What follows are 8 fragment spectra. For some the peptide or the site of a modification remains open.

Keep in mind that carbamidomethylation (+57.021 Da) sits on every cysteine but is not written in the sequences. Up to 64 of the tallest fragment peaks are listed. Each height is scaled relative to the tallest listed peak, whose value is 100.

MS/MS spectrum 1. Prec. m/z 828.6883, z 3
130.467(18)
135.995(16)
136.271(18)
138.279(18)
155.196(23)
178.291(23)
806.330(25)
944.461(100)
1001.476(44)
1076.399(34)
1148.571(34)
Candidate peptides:
* DM(ox)HGETPYEIM(ox)FGPDICGPGTK [60%]
Neutral mass: 2483.043 Da
Fragment ions: 944.46 (y9), 1001.48 (y10), 1076.40 (b9)

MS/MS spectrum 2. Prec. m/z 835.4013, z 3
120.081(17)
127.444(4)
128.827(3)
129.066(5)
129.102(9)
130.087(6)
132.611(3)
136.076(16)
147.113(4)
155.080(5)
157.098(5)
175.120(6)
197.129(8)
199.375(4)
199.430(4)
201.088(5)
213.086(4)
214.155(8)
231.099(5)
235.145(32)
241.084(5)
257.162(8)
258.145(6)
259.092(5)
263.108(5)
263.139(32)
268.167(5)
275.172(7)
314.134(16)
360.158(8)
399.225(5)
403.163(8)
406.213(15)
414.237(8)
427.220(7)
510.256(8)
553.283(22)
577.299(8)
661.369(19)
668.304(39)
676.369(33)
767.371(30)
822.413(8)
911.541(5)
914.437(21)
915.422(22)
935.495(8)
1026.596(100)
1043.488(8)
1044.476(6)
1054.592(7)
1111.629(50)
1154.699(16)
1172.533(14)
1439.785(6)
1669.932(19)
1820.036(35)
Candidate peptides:
* VYVSNLPTDLTEEEFVDFMQK [99%]
Modifications: none
Error: -0.3 ppm
Neutral mass: 2503.182 Da
Fragment ions: 120.08 (Imm-F), 129.10 (y1-H2O), 130.09 (y1-NH3), 136.08 (Imm-Y), 147.11 (y1), 235.15 (a2), 257.16 (y2-H2O), 258.15 (y2-NH3), 263.14 (b2), 275.17 (y2), 314.13 (internal PTD), 406.21 (y3), 414.24 (internal VSNL), 427.22 (internal LPTD), 553.28 (y4), 668.30 (y5), 676.37 (b6), 767.37 (y6), 914.44 (y7), 1043.49 (y8), 1172.53 (y9)

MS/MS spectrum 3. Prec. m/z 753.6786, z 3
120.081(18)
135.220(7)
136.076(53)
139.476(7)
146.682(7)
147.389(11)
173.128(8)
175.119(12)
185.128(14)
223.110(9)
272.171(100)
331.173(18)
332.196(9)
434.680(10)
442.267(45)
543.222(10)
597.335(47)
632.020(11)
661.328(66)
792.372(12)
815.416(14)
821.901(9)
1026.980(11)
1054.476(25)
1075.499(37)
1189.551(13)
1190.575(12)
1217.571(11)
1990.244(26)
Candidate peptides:
* VQEFEHINGYYSMPEM(ox)IR [90%]
Modifications: oxidation on M16
Error: +0.2 ppm
Neutral mass: 2258.014 Da
Fragment ions: 120.08 (Imm-F), 136.08 (Imm-Y), 175.12 (y1), 331.17 (y5²⁺), 543.22 (internal EFEH), 597.34 (y5-CH4SO), 661.33 (y5), 792.37 (y6), 1054.48 (b9), 1217.57 (b10)

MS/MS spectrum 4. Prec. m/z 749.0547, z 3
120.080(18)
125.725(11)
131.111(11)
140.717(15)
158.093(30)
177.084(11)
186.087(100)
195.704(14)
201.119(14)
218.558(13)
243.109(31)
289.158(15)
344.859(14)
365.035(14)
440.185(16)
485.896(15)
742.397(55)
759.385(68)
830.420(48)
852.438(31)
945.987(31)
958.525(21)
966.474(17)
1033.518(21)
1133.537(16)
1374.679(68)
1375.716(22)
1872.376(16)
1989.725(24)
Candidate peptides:
* NAGLSVTEVSDITKAPEMLGGR [90%]
Modifications: none
Error: +0.1 ppm
Neutral mass: 2244.142 Da
Fragment ions: 158.09 (a2), 186.09 (b2), 243.11 (b3), 289.16 (y3), 759.39 (y7), 830.42 (y8), 852.44 (y16²⁺), 958.53 (y9), 1374.68 (y13)

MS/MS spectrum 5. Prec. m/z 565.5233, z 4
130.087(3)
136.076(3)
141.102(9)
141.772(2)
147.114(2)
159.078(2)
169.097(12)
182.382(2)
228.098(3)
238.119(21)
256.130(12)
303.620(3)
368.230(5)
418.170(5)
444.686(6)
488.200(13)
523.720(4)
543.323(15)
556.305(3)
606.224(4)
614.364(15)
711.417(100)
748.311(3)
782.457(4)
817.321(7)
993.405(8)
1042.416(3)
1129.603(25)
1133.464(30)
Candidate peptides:
* SHEHDAASASASAPASAPASAPLR [90%]
Modifications: none
Error: -1.5 ppm
Neutral mass: 2258.064 Da
Fragment ions: 141.10 (internal AP-CO), 159.08 (internal AS), 169.10 (internal AP), 238.12 (internal SAP-H2O), 256.13 (internal SAP), 303.62 (b5²⁺), 368.23 (y3-NH3), 418.17 (b8²⁺), 444.69 (b9-H2O²⁺), 488.20 (b10-H2O²⁺), 523.72 (b11-H2O²⁺), 543.32 (y5), 606.22 (b5), 614.36 (y6), 711.42 (y7), 748.31 (b7), 782.46 (y8), 817.32 (b8-H2O), 993.41 (b10), 1133.46 (b12-H2O)

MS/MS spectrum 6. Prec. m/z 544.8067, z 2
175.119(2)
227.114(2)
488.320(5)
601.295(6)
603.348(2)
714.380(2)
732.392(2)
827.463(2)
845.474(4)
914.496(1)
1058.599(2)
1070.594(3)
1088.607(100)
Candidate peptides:
* SRLEDILSR [99%]
Modifications: none
Error: +0.3 ppm
Neutral mass: 1087.599 Da
Fragment ions: 175.12 (y1), 227.11 (b2-NH3), 488.32 (y4), 601.30 (b5), 603.35 (y5), 714.38 (b6), 732.39 (y6), 827.46 (b7), 845.47 (y7), 914.50 (b8), 1088.61 (parent)

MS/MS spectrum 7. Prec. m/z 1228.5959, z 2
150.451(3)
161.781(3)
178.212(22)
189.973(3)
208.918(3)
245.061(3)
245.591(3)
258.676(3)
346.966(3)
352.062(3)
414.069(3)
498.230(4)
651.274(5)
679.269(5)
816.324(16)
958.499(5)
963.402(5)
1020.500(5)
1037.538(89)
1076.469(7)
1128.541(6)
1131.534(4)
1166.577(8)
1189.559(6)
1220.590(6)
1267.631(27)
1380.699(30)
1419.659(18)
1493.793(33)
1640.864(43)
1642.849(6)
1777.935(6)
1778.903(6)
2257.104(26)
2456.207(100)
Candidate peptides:
* AEPEDHHFLLTEPPLNTPENR [90%]
Modifications: none
Error: +0.2 ppm
Neutral mass: 2455.177 Da
Fragment ions: 498.23 (y4-NH3), 651.27 (a6), 679.27 (b6), 816.32 (b7), 963.40 (b8), 1020.50 (y9-NH3), 1037.54 (y9), 1076.47 (b9), 1128.54 (y19²⁺), 1166.58 (y10), 1189.56 (b10), 1267.63 (y11), 1380.70 (y12), 1419.66 (b12), 1493.79 (y13), 1640.86 (y14), 1777.94 (y15)

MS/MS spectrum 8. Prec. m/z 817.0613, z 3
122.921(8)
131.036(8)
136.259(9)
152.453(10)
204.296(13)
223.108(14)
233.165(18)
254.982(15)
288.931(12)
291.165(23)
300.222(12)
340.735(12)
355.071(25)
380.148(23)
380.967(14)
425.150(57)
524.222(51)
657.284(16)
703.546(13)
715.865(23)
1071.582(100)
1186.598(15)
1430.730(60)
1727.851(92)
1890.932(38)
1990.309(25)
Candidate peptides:
* CTPTVYPAEPFDPAADAETLRK [60%]
Neutral mass: 2448.162 Da
Fragment ions: 657.28 (internal PAEPFD), 715.87 (y13²⁺), 1071.58 (y10), 1186.60 (y11), 1430.73 (y13), 1727.85 (y16), 1890.93 (y17)

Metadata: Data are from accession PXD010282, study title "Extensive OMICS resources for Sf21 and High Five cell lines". Species listed for the study: Spodoptera frugiperda and Trichoplusia ni. The sample was digested using trypsin. Charge deconvolution was applied to those fragments whose charge was readable.